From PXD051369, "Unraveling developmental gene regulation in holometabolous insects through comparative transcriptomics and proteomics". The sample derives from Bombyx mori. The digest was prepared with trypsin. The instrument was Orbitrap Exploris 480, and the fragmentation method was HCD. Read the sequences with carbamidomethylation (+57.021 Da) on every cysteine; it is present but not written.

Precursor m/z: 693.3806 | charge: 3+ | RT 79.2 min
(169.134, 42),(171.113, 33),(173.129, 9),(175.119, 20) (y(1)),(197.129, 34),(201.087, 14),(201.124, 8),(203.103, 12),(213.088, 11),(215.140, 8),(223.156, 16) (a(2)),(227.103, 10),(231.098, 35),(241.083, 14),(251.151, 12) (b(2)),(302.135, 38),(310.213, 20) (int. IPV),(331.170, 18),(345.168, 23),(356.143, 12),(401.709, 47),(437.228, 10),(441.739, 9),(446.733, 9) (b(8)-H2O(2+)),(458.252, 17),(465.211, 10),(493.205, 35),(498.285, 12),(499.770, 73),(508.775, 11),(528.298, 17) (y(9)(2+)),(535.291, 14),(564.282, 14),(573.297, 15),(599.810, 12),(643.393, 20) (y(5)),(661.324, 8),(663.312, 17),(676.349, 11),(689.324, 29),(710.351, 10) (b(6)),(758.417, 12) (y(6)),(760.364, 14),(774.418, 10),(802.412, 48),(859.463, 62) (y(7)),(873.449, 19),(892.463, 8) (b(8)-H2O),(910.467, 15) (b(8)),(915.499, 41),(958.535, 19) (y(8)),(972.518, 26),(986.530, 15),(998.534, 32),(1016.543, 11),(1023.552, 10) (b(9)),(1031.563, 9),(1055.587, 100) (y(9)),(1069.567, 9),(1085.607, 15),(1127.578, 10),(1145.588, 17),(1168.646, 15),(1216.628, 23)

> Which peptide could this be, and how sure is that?
1. HIDKTDLSIPVTDQNIIR - 99%

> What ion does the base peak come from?
At m/z 1055.587 the ion is y(9), which denotes the last 9 residues (PVTDQNIIR), charge 1+.

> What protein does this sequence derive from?
T-complex protein 11-like protein 1 (101737239, A0A8R2AJQ4), residues 269 to 286.

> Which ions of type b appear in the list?
b2, b6, b8 and b9.

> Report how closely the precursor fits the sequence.
The expected m/z is 693.3795, making the error +1.5 ppm.